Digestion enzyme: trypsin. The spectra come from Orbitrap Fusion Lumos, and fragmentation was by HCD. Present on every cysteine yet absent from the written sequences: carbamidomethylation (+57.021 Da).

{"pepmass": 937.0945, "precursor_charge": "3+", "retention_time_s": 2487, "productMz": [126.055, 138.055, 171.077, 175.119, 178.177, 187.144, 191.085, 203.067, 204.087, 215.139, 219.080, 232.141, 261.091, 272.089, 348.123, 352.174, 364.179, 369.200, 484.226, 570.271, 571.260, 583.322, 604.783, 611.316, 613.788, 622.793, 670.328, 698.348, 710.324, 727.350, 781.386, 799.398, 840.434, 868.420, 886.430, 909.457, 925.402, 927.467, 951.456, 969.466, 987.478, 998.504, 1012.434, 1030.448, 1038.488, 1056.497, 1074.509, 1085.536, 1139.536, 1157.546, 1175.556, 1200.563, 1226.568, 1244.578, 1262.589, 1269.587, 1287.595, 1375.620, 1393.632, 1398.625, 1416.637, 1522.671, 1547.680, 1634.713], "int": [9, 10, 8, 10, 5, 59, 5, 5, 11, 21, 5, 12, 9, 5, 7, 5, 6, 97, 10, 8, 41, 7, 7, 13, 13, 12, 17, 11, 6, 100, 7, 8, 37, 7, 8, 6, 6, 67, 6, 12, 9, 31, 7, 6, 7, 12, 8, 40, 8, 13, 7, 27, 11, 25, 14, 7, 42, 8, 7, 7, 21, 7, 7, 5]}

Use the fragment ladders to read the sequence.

Precursor: m/z 937.0945; charge: 3+; neutral mass: 2808.262 Da.

Starting from water plus a proton (19.018), the y series reads from the C-terminus:
y1 175.119: +156.101 = R
y2 232.141: +57.022 = G
y3 369.200: +137.059 = H
y4 484.226: +115.026 = D
y5 571.260: +87.034 = S
y6 670.328: +99.068 = V
y7 727.350: +57.022 = G
y8 840.434: +113.084 = L/I
y9 927.467: +87.033 = S
y10 998.504: +71.037 = A
y11 1085.536: +87.032 = S
y12 1200.563: +115.027 = D
y13 1287.595: +87.032 = S
y14 1416.637: +129.042 = E
y15 1547.680: +131.043 = M
y16 1634.713: +87.033 = S
Gap between the last y ion and the whole peptide (MH+): 1174.56 = an open gap

b series (read from the N-terminus; start 1.007, a proton):
b2 215.139: +214.132 = possibly L/I + T (order not shown)
b? 611.316: +396.177 = an open gap
b? 698.348: +87.032 = S
b? 799.398: +101.050 = T
b? 886.430: +87.032 = S
b? 987.478: +101.048 = T
b? 1074.509: +87.031 = S
b? 1175.556: +101.047 = T
b? 1262.589: +87.033 = S
b? 1393.632: +131.043 = M
b? 1522.671: +129.039 = E

Combined: (214.132 Da)(396.177 Da)STSTSTSMESDSASLGVSDHGR. These steps give only the mass of each gap. Each L may be isoleucine.

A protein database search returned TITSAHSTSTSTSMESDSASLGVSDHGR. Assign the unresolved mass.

TI weighs 214.132, for the gap of 214.132.
TSAH weighs 396.176, for the gap of 396.177.
Whole peptide: calculated 2808.247 Da, measured 2808.262.

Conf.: 99%
Peak annotations:
ion	m/z
y7	727.350
y3	369.200
y9	927.467
a2	187.144
y13	1287.595
y5	571.260
y11	1085.536
y8	840.434
y10	998.504
y12	1200.563
b13-18	1244.578
b2	215.139
y14	1416.637
y6	670.328
b13	1262.589
b12-18	1157.546
b6	611.316
y2	232.141
b11-18	1056.497
b13-18^2	622.793
b10-18	969.466
b7	698.348
y4	484.226
y1	175.119
b10	987.478
internal ME	261.091
b11	1074.509
b9	886.430
b14-18	1375.620
b8	799.398
a6	583.322
b15	1522.671
internal SME	348.123
b14	1393.632
b8-18	781.386
y15	1547.680
y14-18	1398.625
b9-18	868.420
y13-18	1269.587
b12	1175.556
y7-17	710.324
y9-18	909.457
y7^2	364.179
internal SM-28	191.085
y3-17	352.174
internal SD	203.067
y16	1634.713
internal SM	219.080